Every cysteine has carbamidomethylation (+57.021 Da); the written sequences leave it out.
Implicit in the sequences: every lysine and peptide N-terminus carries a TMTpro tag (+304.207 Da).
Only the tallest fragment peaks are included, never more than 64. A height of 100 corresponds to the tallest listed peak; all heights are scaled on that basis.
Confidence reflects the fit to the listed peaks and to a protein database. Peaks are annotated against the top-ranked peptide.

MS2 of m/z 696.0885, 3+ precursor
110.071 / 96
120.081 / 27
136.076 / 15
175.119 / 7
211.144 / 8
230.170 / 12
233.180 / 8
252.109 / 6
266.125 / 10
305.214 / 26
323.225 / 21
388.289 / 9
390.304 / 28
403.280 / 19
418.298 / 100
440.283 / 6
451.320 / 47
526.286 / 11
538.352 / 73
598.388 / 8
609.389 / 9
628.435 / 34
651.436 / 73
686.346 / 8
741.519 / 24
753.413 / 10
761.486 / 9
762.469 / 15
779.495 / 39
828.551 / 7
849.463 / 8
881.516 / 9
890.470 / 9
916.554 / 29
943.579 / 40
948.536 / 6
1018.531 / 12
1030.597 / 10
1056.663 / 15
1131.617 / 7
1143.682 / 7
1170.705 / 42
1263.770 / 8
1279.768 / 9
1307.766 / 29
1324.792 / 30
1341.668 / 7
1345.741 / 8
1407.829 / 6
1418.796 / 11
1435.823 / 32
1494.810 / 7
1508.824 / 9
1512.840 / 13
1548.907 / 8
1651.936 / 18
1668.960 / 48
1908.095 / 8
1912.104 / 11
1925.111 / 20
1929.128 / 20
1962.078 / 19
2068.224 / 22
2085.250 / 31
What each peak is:
  451.32 y1
  538.35 y2
  651.44 y3
  779.50 y4
  916.55 y5
  1030.60 y6
  1143.68 y7
  1345.74 y9
  1668.96 y12
  418.30 b1
  628.44 b3
  741.52 b4
  828.55 b5
  943.58 b6
  1056.66 b7
  1170.71 b8
  1307.77 b9
  1435.82 b10
  1548.91 b11
  761.49 y4-H2O
  762.47 y4-NH3
  1651.94 y12-NH3
  1418.80 b10-NH3
  390.30 a1
  1279.77 a9
  1407.83 a10
  211.14 internal PL
  252.11 internal NH
  266.13 internal HQ
  526.29 internal PLLSD
  110.07 imm H
  305.21 whole tag
First choice: IPLLSDLNHQISK [99%]
Modifications: only the fixed ones | Calculated mass: 2085.2443 Da | Share of listed intensity explained: 69% | Bond coverage: 11 of 12 | From protein: Peroxiredoxin-4 (Prdx4, Q9Z0V5) | Position in protein: 176-188 | Protein's organism: Rattus norvegicus | Observed mass: 2085.244 Da | Order not fixed by the main ion series: P2-L3

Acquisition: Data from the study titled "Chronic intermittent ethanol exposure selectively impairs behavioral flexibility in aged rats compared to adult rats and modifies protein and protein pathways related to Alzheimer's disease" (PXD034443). Sample: Rattus norvegicus. Sample conditions: material: hippocampus; time: young adult (8 weeks old at start); tmt mix: ethanol gavage and water gavage rats; fraction: 19. The digestion used trypsin. Which instrument? Q Exactive HF.